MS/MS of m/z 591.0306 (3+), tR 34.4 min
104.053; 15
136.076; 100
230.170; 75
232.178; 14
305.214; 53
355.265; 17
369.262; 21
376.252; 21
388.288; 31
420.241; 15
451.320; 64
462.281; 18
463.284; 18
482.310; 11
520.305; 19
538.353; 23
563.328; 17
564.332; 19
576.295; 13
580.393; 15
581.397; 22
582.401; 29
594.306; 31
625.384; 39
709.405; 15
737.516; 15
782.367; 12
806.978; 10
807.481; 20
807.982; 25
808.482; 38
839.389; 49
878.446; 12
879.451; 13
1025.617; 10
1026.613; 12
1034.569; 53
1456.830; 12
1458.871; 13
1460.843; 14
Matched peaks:
y1+ +K(+304.21)	451.320
y3+ +EE	709.405
y4+ +V	808.482
y6+ +PE	1034.569
b1+ +(+304.21)-K(+304.21)	737.516
b1++	369.262
b3++ +PE	482.310
cleaved tag	305.214
Proposed peptide: (+304.21)-K(+304.21)PEVEEK(+304.21) 85%
Mods: a TMTpro tag on the N-terminus, a TMTpro tag on K1 and a TMTpro tag on K7; Calculated monoisotopic mass: 1770.0709 Da; Bonds covered: 4 of 6; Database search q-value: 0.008
Probable second peptide in the scan: (+304.21)-DSSMGGYM(+15.99)SSK(+304.21) (3+, m/z 591.96): y2+ 538.353, b3+ 594.306, y3+ 625.384, b5+ 782.367, b6+ 839.389

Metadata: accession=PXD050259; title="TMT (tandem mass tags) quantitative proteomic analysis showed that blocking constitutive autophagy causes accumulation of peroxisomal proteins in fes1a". Source organism: Arabidopsis thaliana. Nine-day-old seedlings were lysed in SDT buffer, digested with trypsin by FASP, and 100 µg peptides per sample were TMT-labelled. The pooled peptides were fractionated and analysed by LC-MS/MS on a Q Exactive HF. The sample: material: seedlings; medium: MS solid medium. Protein cleavage by trypsin. Precursors were fragmented using HCD; instrument: Q Exactive HF.